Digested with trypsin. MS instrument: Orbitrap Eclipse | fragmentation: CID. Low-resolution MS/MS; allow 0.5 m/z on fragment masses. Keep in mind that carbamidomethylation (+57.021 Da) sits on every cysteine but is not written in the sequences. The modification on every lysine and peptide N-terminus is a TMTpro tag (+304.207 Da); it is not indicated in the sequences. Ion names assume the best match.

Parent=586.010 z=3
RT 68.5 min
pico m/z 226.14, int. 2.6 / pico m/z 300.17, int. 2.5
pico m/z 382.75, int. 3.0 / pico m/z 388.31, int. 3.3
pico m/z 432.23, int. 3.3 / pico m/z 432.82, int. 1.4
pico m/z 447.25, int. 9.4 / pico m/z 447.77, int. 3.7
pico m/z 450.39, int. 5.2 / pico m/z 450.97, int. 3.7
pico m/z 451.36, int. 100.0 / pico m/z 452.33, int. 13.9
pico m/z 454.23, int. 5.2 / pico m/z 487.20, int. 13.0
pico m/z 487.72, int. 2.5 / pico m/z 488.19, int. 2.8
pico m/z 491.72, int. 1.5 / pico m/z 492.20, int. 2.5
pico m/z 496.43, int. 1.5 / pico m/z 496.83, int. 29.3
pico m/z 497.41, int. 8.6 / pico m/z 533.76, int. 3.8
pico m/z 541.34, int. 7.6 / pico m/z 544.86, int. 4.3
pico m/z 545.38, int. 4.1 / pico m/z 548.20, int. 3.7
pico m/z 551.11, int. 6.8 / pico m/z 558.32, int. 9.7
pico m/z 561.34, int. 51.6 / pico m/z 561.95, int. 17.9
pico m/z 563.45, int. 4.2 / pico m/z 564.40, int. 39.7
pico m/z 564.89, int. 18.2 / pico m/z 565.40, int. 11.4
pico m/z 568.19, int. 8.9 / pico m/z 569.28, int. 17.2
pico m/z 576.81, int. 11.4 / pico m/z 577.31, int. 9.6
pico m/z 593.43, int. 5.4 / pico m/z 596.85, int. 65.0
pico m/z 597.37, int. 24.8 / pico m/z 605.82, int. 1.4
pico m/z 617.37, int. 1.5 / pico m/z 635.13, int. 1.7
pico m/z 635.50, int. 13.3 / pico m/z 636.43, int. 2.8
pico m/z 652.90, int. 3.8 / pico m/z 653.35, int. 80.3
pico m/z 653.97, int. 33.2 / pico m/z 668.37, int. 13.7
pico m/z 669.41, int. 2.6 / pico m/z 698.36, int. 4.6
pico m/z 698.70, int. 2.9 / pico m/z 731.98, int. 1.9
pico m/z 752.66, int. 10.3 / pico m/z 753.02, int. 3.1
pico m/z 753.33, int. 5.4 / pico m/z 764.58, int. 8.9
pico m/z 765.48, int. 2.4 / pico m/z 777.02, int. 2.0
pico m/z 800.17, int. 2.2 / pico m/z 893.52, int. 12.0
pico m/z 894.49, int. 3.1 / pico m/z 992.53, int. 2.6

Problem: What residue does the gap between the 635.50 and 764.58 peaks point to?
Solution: gap=129.08; residue=glutamate (E); residue mass=129.04

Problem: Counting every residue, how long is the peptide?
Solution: The peptide has 10 residues.

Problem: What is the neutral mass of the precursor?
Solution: That works out to 1755.008 Da: (m/z − 1.00728) × 3.

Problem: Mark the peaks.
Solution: 382.75: y4++, 432.23: y5++, 447.25: b5++, 451.36: y1, 452.33: y1 iso1, 544.86: y7++, 561.34: b7++, 564.40: y2, 596.85: b8++, 635.50: y3, 636.43: y3 iso1, 653.35: b9++, 668.37: b3, 669.41: b3 iso1, 764.58: y4, 893.52: b5, 894.49: b5 iso1, 992.53: b6

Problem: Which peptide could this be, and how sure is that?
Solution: AYEPQVEALK - 99%